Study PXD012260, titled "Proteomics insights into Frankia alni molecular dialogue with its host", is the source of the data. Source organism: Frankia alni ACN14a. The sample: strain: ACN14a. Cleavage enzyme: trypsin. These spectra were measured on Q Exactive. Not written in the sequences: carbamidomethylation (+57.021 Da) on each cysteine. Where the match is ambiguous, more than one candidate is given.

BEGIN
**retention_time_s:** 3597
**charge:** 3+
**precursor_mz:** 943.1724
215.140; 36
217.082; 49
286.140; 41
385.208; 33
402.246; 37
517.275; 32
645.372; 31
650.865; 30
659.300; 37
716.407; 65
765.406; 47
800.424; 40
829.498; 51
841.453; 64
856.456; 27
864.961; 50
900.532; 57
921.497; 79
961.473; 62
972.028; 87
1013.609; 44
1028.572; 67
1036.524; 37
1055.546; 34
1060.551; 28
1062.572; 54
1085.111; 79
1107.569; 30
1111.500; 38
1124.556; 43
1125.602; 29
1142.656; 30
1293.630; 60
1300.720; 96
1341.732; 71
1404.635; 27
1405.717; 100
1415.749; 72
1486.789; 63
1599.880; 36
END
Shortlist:
* TDAGTNVLLTLELADGTELALAKDVQR [very strong]
Mods: none
Formula: C121H207N33O44
Error: -0.7 ppm
Explained intensity: 61%
Cleavages seen: 18 of 26
From protein: Large ribosomal subunit protein bL25 (rplY, Q0RCD5)
Position in protein: 67-93
Measured neutral mass: 2826.495 Da
Ions assigned:
  215.140 int(LT)
  217.082 b2
  402.246 y3
  517.275 y4
  645.372 y5
  650.865 y12²⁺
  659.300 b7
  716.407 y6
  829.498 y7
  856.456 y16-NH3²⁺
  864.961 y16²⁺
  900.532 y8
  921.497 y17²⁺
  972.028 y18²⁺
  1013.609 y9
  1028.572 y19²⁺
  1085.111 y20²⁺
  1142.656 y10
  1300.720 y12
  1341.732 b13
  1415.749 y13
  1486.789 y14
  1599.880 y15